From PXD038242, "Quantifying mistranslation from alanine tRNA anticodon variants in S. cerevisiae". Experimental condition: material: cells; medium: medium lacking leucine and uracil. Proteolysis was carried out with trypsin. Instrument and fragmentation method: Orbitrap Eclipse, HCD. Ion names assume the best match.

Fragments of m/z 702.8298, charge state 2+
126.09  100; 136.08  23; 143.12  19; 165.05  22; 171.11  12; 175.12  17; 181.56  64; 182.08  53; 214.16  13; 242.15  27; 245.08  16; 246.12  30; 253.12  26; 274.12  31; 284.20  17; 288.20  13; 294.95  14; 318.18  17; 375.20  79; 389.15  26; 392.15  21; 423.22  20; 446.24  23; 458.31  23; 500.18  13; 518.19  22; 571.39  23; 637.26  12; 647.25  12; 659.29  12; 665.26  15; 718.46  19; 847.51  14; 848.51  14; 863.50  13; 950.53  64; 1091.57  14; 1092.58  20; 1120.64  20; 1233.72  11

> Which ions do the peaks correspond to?
y1 (182.08), y2 (253.12), y3 (423.22), b2 (274.12), b3 (389.15), b4 (518.19), b5 (665.26), b4-H2O (500.18), b5-H2O (647.25), a2 (246.12), a5 (637.26), int. FIG (318.18), int. GFK[Acetyl] (375.20), int. DEF (392.15), int. GFK[Acetyl]A (446.24), imm(K(ac)-NH3) (126.09), imm(Y) (136.08), imm(K(ac)) (143.12)

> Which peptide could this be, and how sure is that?
SWDEFIGFK[Acetyl]AY 0.99

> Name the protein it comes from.
Carbamoyl phosphate synthase arginine-specific large chain (CPA2, P03965), residues 1108 to 1118.

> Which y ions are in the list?
y1, y2 and y3.

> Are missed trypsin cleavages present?
None were missed.

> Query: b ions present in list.
b2, b3, b4 and b5.